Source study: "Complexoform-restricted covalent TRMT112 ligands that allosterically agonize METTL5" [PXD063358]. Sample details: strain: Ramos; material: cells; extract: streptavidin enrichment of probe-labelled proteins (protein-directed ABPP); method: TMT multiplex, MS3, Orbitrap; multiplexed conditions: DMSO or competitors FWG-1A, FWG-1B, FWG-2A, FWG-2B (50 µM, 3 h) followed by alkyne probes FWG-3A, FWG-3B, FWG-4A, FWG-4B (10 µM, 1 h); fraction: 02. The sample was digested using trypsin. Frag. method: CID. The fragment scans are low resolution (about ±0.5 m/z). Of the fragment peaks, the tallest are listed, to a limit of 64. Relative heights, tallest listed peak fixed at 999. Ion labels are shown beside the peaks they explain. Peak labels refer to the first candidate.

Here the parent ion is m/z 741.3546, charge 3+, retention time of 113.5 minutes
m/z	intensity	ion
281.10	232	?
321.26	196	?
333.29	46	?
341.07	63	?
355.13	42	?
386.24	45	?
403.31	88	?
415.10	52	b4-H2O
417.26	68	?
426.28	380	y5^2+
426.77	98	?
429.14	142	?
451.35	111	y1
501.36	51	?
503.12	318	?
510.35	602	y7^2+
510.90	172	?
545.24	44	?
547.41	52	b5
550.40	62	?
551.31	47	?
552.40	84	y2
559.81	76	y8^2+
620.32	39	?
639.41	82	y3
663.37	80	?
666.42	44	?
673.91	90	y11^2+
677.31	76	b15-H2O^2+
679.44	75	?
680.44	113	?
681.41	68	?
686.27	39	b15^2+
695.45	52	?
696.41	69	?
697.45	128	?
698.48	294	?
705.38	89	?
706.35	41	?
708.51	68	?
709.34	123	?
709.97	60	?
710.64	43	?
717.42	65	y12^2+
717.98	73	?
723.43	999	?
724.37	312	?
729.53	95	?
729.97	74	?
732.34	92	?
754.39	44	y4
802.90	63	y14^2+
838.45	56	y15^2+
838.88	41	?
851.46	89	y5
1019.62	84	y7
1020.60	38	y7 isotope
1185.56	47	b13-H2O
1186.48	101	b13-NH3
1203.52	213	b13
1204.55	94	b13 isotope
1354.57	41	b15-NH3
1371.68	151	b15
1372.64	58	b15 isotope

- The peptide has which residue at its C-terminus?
  K, that is, lysine.

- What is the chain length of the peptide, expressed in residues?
  20 residues long.

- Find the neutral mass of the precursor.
  From (m/z − 1.00728) × 3 we get 2221.042 Da.

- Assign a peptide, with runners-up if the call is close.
  TEDSNAGNSGGNVPAPDSTK(+304.21) (prob. 99%)